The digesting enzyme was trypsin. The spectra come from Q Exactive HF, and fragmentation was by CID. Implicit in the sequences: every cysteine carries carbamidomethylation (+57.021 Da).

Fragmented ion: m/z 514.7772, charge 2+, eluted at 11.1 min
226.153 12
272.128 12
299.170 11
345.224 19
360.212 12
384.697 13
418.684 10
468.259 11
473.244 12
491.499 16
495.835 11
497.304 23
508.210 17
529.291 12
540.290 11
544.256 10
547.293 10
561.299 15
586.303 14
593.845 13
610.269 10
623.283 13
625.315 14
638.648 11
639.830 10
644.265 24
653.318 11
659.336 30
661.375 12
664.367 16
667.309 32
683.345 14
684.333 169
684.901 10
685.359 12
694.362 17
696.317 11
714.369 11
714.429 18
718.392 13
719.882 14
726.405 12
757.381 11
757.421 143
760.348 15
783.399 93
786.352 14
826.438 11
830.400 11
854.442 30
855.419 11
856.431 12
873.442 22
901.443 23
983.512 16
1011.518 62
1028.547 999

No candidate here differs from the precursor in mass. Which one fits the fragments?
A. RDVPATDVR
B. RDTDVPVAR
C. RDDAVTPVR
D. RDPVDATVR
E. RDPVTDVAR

Best fit: E
Compare the matched b and y ions: 4 for A, 5 for B, 2 for C, 4 for D and 7 for E.

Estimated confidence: high
Marked peaks:
- 1028.547: p
- 684.333: b6
- 757.421: y7
- 783.399: b7
- 667.309: b6-NH3
- 854.442: b8
- 345.224: y3
- 561.299: y5
- 468.259: b4
- 826.438: a8
- 855.419: y8-NH3